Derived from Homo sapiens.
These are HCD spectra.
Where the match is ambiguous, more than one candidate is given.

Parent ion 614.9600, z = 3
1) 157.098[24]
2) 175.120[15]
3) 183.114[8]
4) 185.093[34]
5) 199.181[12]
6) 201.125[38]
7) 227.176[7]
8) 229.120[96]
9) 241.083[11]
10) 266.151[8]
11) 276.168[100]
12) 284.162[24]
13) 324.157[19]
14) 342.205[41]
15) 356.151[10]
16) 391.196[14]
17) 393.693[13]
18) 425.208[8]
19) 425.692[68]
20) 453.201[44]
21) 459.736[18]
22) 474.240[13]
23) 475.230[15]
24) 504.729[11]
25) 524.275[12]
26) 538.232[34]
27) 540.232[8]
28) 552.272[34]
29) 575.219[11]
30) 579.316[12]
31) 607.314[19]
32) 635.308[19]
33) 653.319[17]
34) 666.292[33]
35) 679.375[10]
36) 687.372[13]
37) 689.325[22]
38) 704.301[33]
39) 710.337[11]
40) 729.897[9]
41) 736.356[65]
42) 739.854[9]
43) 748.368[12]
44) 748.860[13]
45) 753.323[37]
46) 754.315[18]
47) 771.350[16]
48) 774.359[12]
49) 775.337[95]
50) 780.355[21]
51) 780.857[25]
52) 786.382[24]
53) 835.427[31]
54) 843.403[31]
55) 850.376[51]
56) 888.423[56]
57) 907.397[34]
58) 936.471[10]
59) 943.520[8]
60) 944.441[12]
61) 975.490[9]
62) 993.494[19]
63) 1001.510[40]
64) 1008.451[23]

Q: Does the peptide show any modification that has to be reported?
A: Reportable modification: yes; oxidation on M14.

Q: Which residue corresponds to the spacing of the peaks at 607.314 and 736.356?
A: The two peaks differ by 129.042; this matches glutamate (E), residue mass 129.043.

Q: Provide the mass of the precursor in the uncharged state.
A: Multiplying (m/z − 1.00728) by 3 gives a neutral mass of 1841.858 Da.

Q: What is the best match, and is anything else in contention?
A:
1. SPVPPEEVTGPSQM[+15.9949]DTR - 99%

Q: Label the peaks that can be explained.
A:
a2: 157.098
y1: 175.120
internal VT-H2O: 183.114
b2: 185.093
internal VT: 201.125
internal EV: 229.120
b3-H2O: 266.151
y2: 276.168
b3: 284.162
internal PPE: 324.157
y3: 391.196
y7-CH4SO++: 393.693
y7++: 425.692
internal PPEE: 453.201
y9++: 504.729
y4: 538.232
internal PPEEV: 552.272
internal PSQM[+15.9949]D: 575.219
a6: 579.316
b6: 607.314
internal PPEEVT: 653.319
y5: 666.292
y6-CH4SO: 689.325
b7: 736.356
y6: 753.323
y14-H2O++: 771.350
y14++: 780.355
y14++ M+1: 780.857
y7-CH4SO: 786.382
b8: 835.427
y8-CH4SO: 843.403
y7: 850.376
y8: 907.397
b9: 936.471
b10-H2O: 975.490
b10: 993.494
y9: 1008.451

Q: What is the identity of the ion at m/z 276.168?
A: m/z: 276.168 | Ion: y2 | Description: the last 2 residues (TR), charge 1+

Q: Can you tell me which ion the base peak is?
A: Ion: y2. m/z: 276.168. Corresponds to the last 2 residues (TR), charge 1+.

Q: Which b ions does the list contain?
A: b2, b3, b6, b7, b8, b9 and b10.

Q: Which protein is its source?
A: Transcription factor ETV7 (ETV7, Q9Y603), residues 139 to 155.